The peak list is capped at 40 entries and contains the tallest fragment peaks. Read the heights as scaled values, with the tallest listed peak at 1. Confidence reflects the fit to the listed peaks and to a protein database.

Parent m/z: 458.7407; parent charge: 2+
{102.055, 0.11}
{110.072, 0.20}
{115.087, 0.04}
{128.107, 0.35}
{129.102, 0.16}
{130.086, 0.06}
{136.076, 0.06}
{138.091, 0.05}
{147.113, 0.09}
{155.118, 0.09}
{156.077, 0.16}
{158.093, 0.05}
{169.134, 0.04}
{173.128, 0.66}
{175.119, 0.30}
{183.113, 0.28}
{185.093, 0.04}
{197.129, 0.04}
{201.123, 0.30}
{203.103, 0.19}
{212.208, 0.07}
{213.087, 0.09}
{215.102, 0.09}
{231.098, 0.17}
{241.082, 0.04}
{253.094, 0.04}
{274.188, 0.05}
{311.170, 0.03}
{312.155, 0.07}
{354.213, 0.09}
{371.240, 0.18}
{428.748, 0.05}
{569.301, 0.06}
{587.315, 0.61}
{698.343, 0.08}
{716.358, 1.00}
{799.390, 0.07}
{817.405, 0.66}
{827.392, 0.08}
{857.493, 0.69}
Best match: VTEESPVR 0.99
Modified residues: none
Monoisotopic mass: 915.4662 Da
Precursor mass error: +0.7 ppm
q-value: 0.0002
Neutral mass: 915.467 Da
Order not fixed by the main ion series: E4-S5
Peak labels: 102.06 imm E | 158.09 y1-NH3 | 169.13 PV-CO internal | 173.13 a2 | 175.12 y1 | 183.11 b2-H2O | 185.09 SP internal | 197.13 PV internal | 201.12 b2 | 203.10 TE-CO internal | 213.09 TE-H2O internal | 231.10 TE internal | 274.19 y2 | 312.16 b3-H2O | 354.21 y3-NH3 | 371.24 y3 | 569.30 y5-H2O | 587.32 y5 | 698.34 y6-H2O | 716.36 y6 | 799.39 y7-H2O | 817.41 y7

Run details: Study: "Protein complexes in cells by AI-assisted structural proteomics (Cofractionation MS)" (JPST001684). Source species: Bacillus subtilis subsp. subtilis str. 168. Conditions of this sample: strain: 168. Proteolysis: trypsin. Tandem mass spectra were obtained on Q Exactive.